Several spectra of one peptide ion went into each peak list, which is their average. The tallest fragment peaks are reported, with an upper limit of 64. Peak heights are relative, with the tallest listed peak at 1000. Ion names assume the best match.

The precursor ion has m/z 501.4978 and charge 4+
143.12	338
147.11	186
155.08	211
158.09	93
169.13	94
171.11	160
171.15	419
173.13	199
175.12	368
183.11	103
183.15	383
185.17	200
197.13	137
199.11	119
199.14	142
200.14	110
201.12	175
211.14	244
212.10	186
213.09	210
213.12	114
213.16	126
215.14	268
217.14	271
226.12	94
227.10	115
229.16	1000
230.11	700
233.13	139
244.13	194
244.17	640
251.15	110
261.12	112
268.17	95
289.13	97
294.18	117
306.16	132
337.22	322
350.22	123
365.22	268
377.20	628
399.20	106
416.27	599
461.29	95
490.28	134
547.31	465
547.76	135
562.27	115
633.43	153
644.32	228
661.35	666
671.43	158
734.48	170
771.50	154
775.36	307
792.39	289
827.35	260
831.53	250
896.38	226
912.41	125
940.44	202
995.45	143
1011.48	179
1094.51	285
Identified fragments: y6 = 661.35 | y3 = 377.20 | y5 = 547.31 | a2 = 171.15 | y1 = 175.12 | y7-NH3 = 775.36 | y7 = 792.39 | b11-H2O = 1094.51 | b8 = 827.35 | y6-NH3 = 644.32 | b9 = 940.44 | b10 = 1011.48 | b2 = 199.14 | b11-H2O 2+ = 547.76 | y4 = 490.28 | y2 = 306.16 | y2-NH3 = 289.13 | y1-NH3 = 158.09
Interpretation: VVGDHMGMLATVMNGLAMR [confident, 99%]
PTMs: none
Elemental formula: C83H143N25O24S4
Calculated mass: 2001.9621 Da
Intensity explained: 33%
Bond coverage: 11 of 18
Taxon: Escherichia coli
Residues whose order the peaks leave open: G3-M8, T11-V12

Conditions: The sample analysed here came from Escherichia coli. Method used for fragmentation: HCD.